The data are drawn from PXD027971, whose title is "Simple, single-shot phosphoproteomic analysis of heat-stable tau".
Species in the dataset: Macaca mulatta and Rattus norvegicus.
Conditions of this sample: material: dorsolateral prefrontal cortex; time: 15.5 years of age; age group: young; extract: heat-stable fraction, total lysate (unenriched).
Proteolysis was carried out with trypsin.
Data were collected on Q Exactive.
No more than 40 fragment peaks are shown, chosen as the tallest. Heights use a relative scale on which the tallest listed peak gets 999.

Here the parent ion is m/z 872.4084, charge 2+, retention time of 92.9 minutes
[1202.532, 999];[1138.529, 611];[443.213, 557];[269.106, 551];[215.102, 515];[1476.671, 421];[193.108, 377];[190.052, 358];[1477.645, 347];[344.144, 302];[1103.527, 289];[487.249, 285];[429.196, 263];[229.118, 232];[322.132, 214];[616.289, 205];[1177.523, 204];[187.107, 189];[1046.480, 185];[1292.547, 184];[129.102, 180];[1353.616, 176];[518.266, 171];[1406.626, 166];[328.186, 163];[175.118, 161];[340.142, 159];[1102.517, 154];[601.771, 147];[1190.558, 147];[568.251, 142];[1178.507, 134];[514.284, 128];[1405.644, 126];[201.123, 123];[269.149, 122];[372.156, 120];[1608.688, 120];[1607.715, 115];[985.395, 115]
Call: VDIDVPDM[+15.9949]NIEGPDAK
Estimated confidence: fairly high
Modified residues: oxidation on M8
Precursor mass error: -0.6 ppm
Backbone bonds with an ion: 6 of 15
Order taken from the database: V1-D2, P6-I10, G12-K16
Identified fragments:
1202.53	y_11
1138.53	y_11-64
443.21	b_4
215.10	b_2
344.14	int DID
487.25	y_5
616.29	y_6
187.11	a_2
129.10	y_1-18
328.19	b_3
601.77	y_11^2
201.12	y_2-17
Likely also present: HMALDMGNEIDTQNR (2+), giving y_1 175.12, b_2 269.11, b_3 340.14, y_4 518.27, b_5 568.25, y_9 1046.48, y_10 1177.52, y_11 1292.55, y_13 1476.67, y_14 1607.72